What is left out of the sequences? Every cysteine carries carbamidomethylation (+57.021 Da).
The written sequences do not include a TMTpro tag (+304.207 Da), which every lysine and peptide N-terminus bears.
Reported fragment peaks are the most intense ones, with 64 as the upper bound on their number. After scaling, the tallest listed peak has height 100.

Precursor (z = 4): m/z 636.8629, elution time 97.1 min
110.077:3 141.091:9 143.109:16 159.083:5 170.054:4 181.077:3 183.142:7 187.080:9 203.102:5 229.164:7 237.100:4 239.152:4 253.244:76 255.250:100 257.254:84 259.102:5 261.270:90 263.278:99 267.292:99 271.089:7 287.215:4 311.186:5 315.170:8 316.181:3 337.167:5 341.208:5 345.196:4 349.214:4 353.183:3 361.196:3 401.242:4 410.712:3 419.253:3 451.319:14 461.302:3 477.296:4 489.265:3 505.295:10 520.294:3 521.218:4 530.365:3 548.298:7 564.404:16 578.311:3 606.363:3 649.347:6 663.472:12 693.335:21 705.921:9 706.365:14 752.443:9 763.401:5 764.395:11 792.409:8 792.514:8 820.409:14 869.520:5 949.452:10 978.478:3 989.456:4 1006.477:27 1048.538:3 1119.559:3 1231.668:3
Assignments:
752.44,y7
705.92,y10++ +PKE
505.30,b2 +EA
477.30,a2
Peptide call: EAMAAGADIPKEPAQPLAR 0.50 / something else 0.50

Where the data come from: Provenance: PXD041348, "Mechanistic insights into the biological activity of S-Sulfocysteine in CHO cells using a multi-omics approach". The sample comes from Cricetulus griseus. Experimental condition: run type: fraction series; strain: CHO-K1 GS; material: cells; extract: tryptic peptides, high pH reversed-phase fraction; fraction: fraction 2. The peptides result from digestion with trypsin. The experiment used timsTOF Pro as its mass spectrometer.